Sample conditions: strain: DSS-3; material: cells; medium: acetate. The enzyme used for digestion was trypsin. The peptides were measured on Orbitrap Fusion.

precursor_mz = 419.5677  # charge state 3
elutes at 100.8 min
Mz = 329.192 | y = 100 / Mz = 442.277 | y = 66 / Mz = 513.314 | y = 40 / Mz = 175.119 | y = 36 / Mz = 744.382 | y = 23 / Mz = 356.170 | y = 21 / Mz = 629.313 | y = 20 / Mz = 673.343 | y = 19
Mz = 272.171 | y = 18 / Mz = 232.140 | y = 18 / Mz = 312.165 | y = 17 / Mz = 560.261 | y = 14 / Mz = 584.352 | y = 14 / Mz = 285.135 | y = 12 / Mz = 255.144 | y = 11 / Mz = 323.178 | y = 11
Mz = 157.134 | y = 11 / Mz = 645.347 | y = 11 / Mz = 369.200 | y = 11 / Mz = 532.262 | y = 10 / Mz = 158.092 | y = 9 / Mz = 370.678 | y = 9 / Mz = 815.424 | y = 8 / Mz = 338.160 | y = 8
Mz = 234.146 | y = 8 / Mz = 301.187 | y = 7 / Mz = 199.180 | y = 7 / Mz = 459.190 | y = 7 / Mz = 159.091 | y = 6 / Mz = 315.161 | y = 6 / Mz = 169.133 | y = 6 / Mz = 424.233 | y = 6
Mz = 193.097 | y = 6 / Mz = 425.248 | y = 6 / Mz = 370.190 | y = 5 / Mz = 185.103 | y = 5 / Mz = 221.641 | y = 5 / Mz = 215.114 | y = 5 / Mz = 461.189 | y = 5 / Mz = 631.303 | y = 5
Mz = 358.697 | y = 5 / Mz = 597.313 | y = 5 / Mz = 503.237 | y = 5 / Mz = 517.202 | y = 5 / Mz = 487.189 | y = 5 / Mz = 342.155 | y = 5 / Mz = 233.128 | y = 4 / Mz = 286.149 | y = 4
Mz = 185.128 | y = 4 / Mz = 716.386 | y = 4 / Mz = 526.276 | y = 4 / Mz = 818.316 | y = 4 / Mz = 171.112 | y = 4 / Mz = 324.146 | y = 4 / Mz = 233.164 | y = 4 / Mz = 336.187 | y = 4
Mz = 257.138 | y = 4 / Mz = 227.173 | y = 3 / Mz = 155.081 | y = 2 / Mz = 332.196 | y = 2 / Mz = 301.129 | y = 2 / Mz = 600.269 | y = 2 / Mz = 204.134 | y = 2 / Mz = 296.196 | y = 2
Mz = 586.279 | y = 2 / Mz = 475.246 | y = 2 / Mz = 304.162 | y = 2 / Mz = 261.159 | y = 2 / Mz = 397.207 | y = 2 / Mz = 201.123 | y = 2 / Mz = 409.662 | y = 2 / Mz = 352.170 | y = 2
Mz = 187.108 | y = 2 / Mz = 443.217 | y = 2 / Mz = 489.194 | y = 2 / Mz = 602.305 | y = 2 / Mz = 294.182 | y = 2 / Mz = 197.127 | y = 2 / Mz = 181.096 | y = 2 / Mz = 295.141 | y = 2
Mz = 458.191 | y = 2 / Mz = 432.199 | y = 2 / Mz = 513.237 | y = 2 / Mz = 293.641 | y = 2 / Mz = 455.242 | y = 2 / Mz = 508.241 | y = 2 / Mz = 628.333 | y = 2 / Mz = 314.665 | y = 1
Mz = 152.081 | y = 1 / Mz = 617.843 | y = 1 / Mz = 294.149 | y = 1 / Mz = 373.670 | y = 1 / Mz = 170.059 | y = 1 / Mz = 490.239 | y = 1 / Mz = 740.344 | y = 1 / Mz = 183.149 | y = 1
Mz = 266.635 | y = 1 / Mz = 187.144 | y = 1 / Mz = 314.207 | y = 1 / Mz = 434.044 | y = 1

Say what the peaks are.
int. GP (155.081), int. LA-CO (157.134), y1-NH3 (158.092), int. GL (171.112), y1 (175.119), int. LA (185.128), y4²⁺ (221.641), y2-NH3 (255.144), int. FH-CO (257.138), y2 (272.171), int. FH (285.135), y3-NH3 (312.165), y3 (329.192), b3-H2O (338.160), int. HFG (342.155), b3 (356.170), y4-NH3 (425.248), int. FHF (432.199), y4 (442.277), int. HFGL (455.242), a4 (475.246), b4 (503.237), y5 (513.314), a5 (532.262), b5 (560.261), y6 (584.352), a6 (645.347), b6 (673.343), a7 (716.386), b7 (744.382), b8 (815.424)

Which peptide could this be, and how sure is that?
- AFHFGLAALGPR: 0.99

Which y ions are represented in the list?
y1, y2, y3, y4, y5 and y6.

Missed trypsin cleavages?
Count: 0.

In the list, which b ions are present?
b3, b4, b5, b6, b7 and b8.